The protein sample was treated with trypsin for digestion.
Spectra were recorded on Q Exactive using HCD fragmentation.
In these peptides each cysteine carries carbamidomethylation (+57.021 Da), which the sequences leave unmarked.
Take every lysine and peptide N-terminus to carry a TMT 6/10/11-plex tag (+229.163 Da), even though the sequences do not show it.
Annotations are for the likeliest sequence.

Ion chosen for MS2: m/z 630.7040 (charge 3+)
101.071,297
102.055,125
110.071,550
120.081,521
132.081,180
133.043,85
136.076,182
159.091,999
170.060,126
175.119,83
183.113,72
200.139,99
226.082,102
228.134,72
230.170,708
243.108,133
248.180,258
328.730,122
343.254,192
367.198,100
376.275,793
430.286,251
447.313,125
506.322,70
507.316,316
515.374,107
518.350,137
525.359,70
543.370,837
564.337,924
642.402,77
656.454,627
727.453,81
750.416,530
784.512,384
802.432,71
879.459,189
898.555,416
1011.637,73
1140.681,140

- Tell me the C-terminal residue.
  That is lysine (K).

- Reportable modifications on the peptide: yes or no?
  Nope.

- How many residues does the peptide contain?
  Peptide length = 12 residues.

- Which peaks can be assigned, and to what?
  imm. W 159.091
y3 564.337
b3 543.370
y1 376.275
whole tag 230.170
b4 656.454
y4 750.416
b6 898.555
b5 784.512
y2 507.316
imm. Q 101.071
b2 430.286
b1 343.254
y5 879.459
b8 1140.681
int. QN 243.108
imm. E 102.055
a3 515.374
y4-NH3²⁺ 367.198
int. NL-CO 200.139
b7 1011.637
int. NL 228.134
b3-H2O 525.359

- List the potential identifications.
  LSLLQNLEWGMK, firm

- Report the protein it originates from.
  Uncharacterized LOC100704494 (LOC100704494, I3K3X0), residues 440 to 451.

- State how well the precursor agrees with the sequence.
  Computed m/z 630.7023, giving +2.7 ppm error.

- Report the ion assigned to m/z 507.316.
  The ion y2 accounts for m/z 507.316: the last 2 residues (MK), charge 1+.

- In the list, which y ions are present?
  y1, y2, y3, y4 and y5.